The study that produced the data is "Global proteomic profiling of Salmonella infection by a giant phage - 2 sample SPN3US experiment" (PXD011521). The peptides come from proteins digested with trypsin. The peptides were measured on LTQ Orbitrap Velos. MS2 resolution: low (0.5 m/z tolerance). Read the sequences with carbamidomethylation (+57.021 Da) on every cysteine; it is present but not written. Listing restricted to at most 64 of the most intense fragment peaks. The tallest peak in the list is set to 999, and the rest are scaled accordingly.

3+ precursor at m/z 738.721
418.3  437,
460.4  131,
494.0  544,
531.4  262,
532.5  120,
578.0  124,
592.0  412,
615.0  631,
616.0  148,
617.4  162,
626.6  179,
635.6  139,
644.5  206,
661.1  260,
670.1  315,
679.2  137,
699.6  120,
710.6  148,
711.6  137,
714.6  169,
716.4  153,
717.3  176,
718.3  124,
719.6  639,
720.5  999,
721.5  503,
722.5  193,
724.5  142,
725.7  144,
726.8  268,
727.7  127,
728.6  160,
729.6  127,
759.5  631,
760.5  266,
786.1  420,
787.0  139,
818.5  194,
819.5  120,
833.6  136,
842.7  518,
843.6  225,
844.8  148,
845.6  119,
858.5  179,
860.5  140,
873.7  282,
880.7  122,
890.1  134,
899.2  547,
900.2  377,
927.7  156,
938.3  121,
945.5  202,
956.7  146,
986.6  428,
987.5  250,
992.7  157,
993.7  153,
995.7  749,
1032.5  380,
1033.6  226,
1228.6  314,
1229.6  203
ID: [Acetyl]-LFIHHQPAPVSSVDLLGEGR - likely, 80%; alternatively something unlisted - unlikely, 20%
Matched peaks: 418.3 = y4; 494.0 = b8^2+; 531.4 = y5; 532.5 = y5 M+1; 592.0 = b10^2+; 615.0 = y12^2+; 635.6 = b11^2+; 644.5 = y6; 670.1 = b12-H2O^2+; 679.2 = b12^2+; 719.6 = b13-H2O^2+; 728.6 = b13^2+; 759.5 = y7; 760.5 = y7 M+1; 786.1 = b14^2+; 818.5 = b6; 819.5 = b6 M+1; 833.6 = b15-H2O^2+; 842.7 = b15^2+; 858.5 = y8; 890.1 = b16-H2O^2+; 899.2 = b16^2+; 927.7 = b17^2+; 945.5 = y9; 956.7 = y18^2+; 986.6 = b8; 987.5 = b8 M+1; 1032.5 = y10; 1033.6 = y10 M+1; 1228.6 = y12; 1229.6 = y12 M+1